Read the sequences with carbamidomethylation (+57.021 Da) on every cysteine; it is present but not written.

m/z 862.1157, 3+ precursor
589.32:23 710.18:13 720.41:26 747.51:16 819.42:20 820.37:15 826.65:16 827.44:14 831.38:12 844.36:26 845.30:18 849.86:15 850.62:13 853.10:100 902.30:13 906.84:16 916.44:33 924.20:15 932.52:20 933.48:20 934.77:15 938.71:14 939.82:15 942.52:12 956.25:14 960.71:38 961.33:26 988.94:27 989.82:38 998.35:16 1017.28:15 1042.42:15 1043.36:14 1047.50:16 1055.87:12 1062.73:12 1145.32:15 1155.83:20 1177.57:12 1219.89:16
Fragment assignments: 589.32 -> y6; 720.41 -> y7; 819.42 -> y8; 932.52 -> y9; 1047.50 -> y10; 826.65 -> y15(2+); 939.82 -> y17(2+); 1055.87 -> b18(2+); 1155.83 -> b20(2+); 1219.89 -> b22(2+); 916.44 -> b8-NH3; 924.20 -> b16-H2O(2+); 989.82 -> y18(2+) or b17-H2O(2+)
Putative peptide: NKDTFTILSQYILDIVMNAEGAK
Posterior probability: 99%
Modified residues: none
Calculated monoisotopic mass: 2583.3254 Da
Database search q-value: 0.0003

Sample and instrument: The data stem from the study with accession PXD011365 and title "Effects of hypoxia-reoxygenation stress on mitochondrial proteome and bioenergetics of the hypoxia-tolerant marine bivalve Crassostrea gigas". Material from Magallana gigas was analysed. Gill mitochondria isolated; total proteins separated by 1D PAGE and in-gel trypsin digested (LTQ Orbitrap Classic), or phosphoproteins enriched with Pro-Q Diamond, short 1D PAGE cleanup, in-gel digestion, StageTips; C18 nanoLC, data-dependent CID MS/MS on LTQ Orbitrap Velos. Sample conditions: material: gill mitochondria; extract: phosphoprotein-enriched mitochondrial proteins. Proteolytic enzyme: trypsin. Fragment m/z values are accurate only to about 0.5.